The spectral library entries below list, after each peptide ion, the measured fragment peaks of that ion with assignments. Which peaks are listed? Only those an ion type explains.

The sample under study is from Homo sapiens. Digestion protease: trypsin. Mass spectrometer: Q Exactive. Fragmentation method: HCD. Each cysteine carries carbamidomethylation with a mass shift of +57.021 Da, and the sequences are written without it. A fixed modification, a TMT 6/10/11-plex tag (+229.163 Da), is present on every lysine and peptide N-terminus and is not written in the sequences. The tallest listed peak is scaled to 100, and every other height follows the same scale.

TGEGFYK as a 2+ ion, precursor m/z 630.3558
136.076	4	Y immonium
230.171	100	intact tag
303.223	15	a1+
331.218	19	b1+
376.276	37	y1+
388.240	10	b2+
489.288	15	a3+
517.283	29	b3+
539.340	30	y2+
574.305	19	b4+
621.351	15	p-H2O++
686.409	9	y3+
693.378	25	a5+
721.373	30	b5+
743.431	34	y4+
856.442	11	a6+
872.474	7	y5+
884.437	16	b6+
929.495	31	y6+
Estimated probability: 99%

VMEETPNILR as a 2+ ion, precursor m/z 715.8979
158.093	13	y1-NH3+
171.113	7	internal-TP-CO
175.119	71	y1+
181.097	7	internal-TP-H2O
199.108	5	internal-TP
212.103	35	internal-PN
230.170	100	intact tag
271.177	11	y2-NH3+
288.203	8	y2+
301.244	32	a1+
325.187	17	internal-PNI
329.239	32	b1+
460.280	17	b2+
498.304	9	y4-NH3+
589.323	25	b3+
595.357	14	y5-NH3+
612.384	18	y5+
690.370	10	a4+
706.897	5	p-H2O++
713.432	30	y6+
718.366	45	b4+
791.419	9	a5+
801.404	11	b5-H2O+
819.414	62	b5+
842.474	18	y7+
971.517	14	y8+
1002.517	7	a7+
1030.510	45	b7+
1102.557	47	y9+
1143.595	8	b8+
Estimated probability: 99%